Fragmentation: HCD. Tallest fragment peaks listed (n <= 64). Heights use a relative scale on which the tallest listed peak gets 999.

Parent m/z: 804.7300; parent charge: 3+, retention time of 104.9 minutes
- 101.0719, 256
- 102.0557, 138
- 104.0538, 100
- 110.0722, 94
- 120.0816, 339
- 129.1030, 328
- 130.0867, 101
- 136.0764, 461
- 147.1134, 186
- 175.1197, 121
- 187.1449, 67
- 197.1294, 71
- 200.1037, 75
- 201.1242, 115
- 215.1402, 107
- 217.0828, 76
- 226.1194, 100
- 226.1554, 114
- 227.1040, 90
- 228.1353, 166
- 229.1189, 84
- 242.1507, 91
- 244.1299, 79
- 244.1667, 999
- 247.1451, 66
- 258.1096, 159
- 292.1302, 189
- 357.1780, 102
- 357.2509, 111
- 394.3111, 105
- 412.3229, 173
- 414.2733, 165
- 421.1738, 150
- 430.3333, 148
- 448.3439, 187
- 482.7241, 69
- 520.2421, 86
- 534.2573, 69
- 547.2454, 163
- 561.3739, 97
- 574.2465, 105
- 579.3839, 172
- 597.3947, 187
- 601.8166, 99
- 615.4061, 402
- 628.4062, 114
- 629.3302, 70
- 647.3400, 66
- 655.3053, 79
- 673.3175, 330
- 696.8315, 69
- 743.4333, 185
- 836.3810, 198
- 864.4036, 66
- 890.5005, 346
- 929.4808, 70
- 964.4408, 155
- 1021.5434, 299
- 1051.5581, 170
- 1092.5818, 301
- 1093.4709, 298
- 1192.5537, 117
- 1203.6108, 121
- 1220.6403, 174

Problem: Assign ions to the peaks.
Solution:
y1 +K 147.1134
y2 +P 244.1667
y3 +I 357.2509
y4 +G 414.2733
y6 +TL 628.4062
y7 +D 743.4333
y8 +F 890.5005
y9 +M 1021.5434
y10 +A 1092.5818
y11 +Q 1220.6403
b2 +DK 244.1299
b5 +NSE 574.2465
b6 +V 673.3175
b7 +Y 836.3810
b8 +Q 964.4408
b8²⁺ 482.7241
b9²⁺ +E 547.2454
b10 +V 1192.5537
y1-H2O 129.1030
y1-NH3 130.0867
y2-H2O 226.1554
y11-NH3 1203.6108
y11-H2O²⁺ 601.8166
b2-H2O 226.1194
b2-NH3 227.1040
b6-H2O 655.3053
int TL-CO 187.1449
int TL-H2O 197.1294
int QA 200.1037
int EV-CO 201.1242
int TL 215.1402
int SE 217.0828
int VQ 228.1353
int EV 229.1189
int QE 258.1096
int YQ 292.1302
int QEV 357.1780
int YQE 421.1738
int EVYQ 520.2421
imm(Q) 101.0719
imm(E) 102.0557
imm(M) 104.0538
imm(F) 120.0816
imm(Y) 136.0764

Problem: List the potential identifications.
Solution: DKNSEVYQEVQAMFDTLGIPK
ID confidence: 0.99

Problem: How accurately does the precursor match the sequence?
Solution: Taking 804.7299 as the calculated m/z, the error equals +0.1 ppm.

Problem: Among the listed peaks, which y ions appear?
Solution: y1, y2, y3, y4, y6, y7, y8, y9, y10 and y11.

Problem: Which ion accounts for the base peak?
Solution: What appears at m/z 244.1667 is y2, namely the last 2 residues (PK), charge 1+.